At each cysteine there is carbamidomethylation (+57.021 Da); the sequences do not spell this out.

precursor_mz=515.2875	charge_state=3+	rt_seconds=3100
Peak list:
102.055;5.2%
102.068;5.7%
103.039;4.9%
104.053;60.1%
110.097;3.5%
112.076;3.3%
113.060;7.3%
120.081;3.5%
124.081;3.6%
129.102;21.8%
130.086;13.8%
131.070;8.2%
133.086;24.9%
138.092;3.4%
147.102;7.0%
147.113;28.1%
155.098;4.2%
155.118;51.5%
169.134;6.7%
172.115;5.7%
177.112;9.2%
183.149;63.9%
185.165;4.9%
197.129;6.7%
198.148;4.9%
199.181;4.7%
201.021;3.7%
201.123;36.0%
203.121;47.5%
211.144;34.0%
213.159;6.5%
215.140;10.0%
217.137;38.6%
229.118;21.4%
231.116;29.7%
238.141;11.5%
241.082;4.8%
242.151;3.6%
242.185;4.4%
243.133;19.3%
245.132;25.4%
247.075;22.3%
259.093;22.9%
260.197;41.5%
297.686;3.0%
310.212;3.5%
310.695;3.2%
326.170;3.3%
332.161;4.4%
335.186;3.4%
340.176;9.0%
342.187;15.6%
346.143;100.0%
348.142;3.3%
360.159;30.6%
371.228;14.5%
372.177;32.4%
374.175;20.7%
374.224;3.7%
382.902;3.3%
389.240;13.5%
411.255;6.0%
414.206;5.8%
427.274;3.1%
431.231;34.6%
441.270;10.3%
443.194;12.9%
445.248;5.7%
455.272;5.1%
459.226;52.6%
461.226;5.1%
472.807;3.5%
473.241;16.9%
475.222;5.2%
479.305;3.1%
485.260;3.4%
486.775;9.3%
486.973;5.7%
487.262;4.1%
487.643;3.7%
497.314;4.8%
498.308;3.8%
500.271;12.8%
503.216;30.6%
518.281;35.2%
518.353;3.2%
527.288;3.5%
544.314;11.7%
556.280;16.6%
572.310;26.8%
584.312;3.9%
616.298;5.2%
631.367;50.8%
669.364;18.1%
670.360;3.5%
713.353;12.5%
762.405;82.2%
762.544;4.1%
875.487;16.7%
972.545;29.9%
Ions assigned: 147.113 y1 +K, 260.197 y2 +I, 389.240 y3 +E, 518.281 y4 +E, 631.367 y5 +I, 762.405 y6 +M, 875.487 y7 +I, 972.545 y8 +P, 486.775 y8++, 231.116 b2 +VM, 346.143 b3 +D, 459.226 b4 +I, 572.310 b5 +I, 669.364 b6 +P, 129.102 y1-H2O, 130.086 y1-NH3, 242.185 y2-H2O, 371.228 y3-H2O, 500.271 y4-H2O, 203.121 a2, 431.231 a4, 544.314 a5, 183.149 int(IP-CO), 201.123 int(DI-CO), 211.144 int(IP), 215.140 int(IE-CO), 217.137 int(IM-CO), 229.118 int(DI), 241.082 int(EE-H2O), 243.133 int(IE), 245.132 int(IM), 247.075 int(MD), 259.093 int(EE), 360.159 int(MDI), 372.177 int(IEE), 374.175 int(MIE), 455.272 int(IPIM), 473.241 int(MDII), 485.260 int(IEEI), 503.216 int(MIEE), 584.312 int(PIMIE), 713.353 int(PIMIEE), 102.055 imm E, 104.053 imm M
Call: VMDIIPIMIEEIK
Confidence: almost certain
Mods: none
Formula: C70H122N14O20S2
Neutral mass: 1542.841 Da
Peptide ends: one end was not made by the enzyme

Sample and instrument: Protease used: trypsin. Measured on Q Exactive HF (HCD).